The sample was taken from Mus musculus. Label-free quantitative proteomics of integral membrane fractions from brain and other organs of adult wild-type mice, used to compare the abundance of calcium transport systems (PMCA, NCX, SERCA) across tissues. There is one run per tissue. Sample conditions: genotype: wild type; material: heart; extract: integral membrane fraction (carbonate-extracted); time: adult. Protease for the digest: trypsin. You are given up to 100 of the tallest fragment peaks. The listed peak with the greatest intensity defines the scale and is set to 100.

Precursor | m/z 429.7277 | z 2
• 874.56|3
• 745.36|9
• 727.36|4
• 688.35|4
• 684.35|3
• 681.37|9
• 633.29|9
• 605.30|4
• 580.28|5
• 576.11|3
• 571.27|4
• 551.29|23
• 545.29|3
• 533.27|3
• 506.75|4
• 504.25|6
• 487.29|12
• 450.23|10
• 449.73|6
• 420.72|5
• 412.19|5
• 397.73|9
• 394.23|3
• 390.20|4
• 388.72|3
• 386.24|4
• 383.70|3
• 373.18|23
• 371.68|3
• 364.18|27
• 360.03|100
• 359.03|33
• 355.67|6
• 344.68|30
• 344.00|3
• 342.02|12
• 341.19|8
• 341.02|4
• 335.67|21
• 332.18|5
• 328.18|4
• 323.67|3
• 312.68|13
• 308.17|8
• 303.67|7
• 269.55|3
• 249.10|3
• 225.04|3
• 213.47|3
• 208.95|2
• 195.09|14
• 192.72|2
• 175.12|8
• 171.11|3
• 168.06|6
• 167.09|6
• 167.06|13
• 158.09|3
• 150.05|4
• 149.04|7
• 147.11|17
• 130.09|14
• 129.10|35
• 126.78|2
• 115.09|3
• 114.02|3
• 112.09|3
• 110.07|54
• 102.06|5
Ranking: {"IGHTGM[+15.9949]VK": "firm"}
Mods: oxidation on M6
Theoretical neutral mass: 857.4429 Da
Precursor error: -2.4 ppm
Explained intensity: 50%
Source protein: Ankyrin-1 (Ank1, Q02357)
Residues: 476-483
Protein's organism: Mus musculus
Stretches of unproven order: G5-V7
Peak annotations: y1 at 147.11; y4 at 450.23; y5 at 551.29; y6 at 688.35; y6²⁺ at 344.68; y7 at 745.36; y7²⁺ at 373.18; b2 at 171.11; b3 at 308.17; y1-H2O at 129.10; y1-NH3 at 130.09; y4-CH4SO at 386.24; y5-CH4SO at 487.29; y5-H2O at 533.27; y6-CH4SO²⁺ at 312.68; y6-H2O²⁺ at 335.67; y7-CH4SO at 681.37; y7-H2O at 727.36; y7-CH4SO²⁺ at 341.19; y7-H2O²⁺ at 364.18; precursor-CH4SO²⁺ at 397.73; precursor-H2O²⁺ at 420.72; Imm-H at 110.07